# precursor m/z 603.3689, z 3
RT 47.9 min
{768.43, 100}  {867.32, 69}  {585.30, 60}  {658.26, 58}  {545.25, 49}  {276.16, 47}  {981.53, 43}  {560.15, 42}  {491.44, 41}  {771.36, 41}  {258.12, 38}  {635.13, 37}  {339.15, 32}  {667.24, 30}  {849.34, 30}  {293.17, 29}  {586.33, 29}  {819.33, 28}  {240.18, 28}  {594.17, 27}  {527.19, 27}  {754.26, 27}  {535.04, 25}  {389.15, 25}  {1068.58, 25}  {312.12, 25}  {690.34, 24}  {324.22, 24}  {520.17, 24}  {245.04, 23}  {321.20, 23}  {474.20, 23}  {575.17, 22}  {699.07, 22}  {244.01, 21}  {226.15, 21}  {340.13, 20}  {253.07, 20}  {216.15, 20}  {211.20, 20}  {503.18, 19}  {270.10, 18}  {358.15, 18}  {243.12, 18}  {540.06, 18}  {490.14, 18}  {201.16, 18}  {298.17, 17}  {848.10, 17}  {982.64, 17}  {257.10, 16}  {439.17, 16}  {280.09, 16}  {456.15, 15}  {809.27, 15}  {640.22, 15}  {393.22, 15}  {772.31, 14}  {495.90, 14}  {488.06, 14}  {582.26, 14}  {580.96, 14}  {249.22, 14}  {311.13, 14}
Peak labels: 276.16 is y2 | 456.15 is y3-H2O | 474.20 is y3 | 491.44 is y8^2+ | 535.04 is y9^2+ | 545.25 is y4 | 635.13 is y11^2+ | 658.26 is y5 | 699.07 is y12^2+ | 771.36 is y6 | 772.31 is y6 iso1 | 819.33 is y14^2+ | 848.10 is y15^2+ | 981.53 is y8 | 982.64 is y8 iso1 | 1068.58 is y9
Candidate sequences: {"IGIQQSLSPLLIAK[Butyryl]EK": "favoured", "IGIQQSLSPLLIAKEK[Butyryl]": "outside chance"}
Too few site-determining ions to place the modification firmly.

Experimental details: Biological source: Bacillus subtilis subsp. subtilis NCIB 3610 = ATCC 6051 = DSM 10. Sample details: strain: NCIB 3610; material: pellicle biofilm cells; time: 28 h. The protease used was trypsin. Fragmentation by HCD. Fragment masses are of low resolution, good to about 0.5 m/z.